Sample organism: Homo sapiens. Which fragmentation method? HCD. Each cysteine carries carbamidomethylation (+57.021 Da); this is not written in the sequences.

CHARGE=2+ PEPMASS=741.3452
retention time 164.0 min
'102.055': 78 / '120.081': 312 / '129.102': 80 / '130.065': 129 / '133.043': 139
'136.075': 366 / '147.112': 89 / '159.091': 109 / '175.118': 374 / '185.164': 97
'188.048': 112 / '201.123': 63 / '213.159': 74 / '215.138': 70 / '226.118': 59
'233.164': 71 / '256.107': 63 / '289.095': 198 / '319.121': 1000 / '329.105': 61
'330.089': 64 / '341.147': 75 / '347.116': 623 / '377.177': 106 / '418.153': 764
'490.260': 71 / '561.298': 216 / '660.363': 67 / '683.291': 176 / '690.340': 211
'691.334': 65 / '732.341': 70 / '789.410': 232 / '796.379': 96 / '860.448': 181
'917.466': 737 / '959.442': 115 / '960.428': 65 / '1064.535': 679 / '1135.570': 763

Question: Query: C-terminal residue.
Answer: Arginine (R)

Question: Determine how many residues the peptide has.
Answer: 13 residues long.

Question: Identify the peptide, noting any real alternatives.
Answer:
1. CWAFGAVEAISDR | 0.99

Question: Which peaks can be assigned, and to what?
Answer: y1 (175.118), y3 (377.177), y4 (490.260), y5 (561.298), y6 (690.340), y7 (789.410), y8 (860.448), y9 (917.466), y10 (1064.535), y11 (1135.570), b2 (347.116), b3 (418.153), b2-H2O (329.105), a1 (133.043), a2 (319.121), parent-H2O^2+ (732.341), int. IS (201.123), imm(E) (102.055), imm(F) (120.081), imm(W) (159.091)